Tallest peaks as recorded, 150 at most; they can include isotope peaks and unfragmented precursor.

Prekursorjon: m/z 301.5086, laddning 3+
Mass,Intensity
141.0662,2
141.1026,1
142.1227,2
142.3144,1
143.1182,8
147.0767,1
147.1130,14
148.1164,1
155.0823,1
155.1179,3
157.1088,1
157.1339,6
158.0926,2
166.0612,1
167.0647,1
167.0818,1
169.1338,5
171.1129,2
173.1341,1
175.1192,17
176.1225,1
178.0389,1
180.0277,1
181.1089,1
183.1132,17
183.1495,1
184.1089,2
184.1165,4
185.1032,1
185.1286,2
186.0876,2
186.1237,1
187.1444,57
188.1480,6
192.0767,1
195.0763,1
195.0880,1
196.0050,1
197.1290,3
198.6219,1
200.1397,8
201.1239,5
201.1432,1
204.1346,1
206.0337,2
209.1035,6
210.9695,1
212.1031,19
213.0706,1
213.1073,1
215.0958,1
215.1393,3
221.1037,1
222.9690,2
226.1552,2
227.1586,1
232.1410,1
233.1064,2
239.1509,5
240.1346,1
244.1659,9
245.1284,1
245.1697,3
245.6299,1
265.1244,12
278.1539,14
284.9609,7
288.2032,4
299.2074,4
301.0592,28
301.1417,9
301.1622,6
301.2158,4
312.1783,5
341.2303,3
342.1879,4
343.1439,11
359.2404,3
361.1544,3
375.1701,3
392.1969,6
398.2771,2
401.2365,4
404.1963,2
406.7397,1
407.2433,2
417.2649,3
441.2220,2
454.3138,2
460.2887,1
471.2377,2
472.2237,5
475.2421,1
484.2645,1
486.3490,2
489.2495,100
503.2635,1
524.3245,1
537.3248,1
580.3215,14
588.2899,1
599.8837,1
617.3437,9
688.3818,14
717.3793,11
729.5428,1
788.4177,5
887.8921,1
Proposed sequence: TLAKPNMK
Probability: 99%
Other contenders: none close
Modified residues: none
Chemical formula: C39H71N11O11S
Matched intensity: 53%
Bonds covered: 7 of 7
Protein's organism: Mus musculus
Residues the ladder does not order: none
Ion assignments:
- 489.2495: y4
- 187.1444: a2
- 212.1031: internal PN
- 688.3818: y6
- 147.1130: y1
- 278.1539: y2
- 343.1439: internal PNM
- 617.3437: y5
- 200.1397: internal AK
- 188.1480: a2 isotope
- 157.1339: internal LA-CO
- 392.1969: y3
- 472.2237: y4-NH3
- 401.2365: y7++
- 375.1701: y3-NH3
- 215.1393: b2
- 197.1290: b2-H2O
- 226.1552: internal KP
- 185.1286: internal LA
- 471.2377: y4-H2O
- 184.1089: internal PN-CO
- 245.1284: y4++
- 148.1164: y1 isotope
- 201.1432: internal AK isotope
- 227.1586: internal KP isotope
- 213.1073: internal PN isotope
- 245.6299: y4++ isotope

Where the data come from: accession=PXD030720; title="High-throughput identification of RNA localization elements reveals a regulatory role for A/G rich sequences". Sample origin: Mus musculus. The study identifies RNA sequence elements in mouse 3′ UTRs that direct transcripts to neurites, using a massively parallel reporter assay in neuronal cell lines. Proteins binding the identified localization elements were found by pull-down with desthiobiotinylated RNA probes from lysates of differentiated CAD or N2a cells, followed by LC-MS/MS. Sample conditions: material: RNA pull-down eluate from differentiated neuronal cell lysate; extract: desthiobiotinylated RNA affinity purification. Proteins were subjected to digestion with trypsin. The spectra were recorded on Q Exactive HF. The software merged each recognised isotope cluster into one peak at charge 1.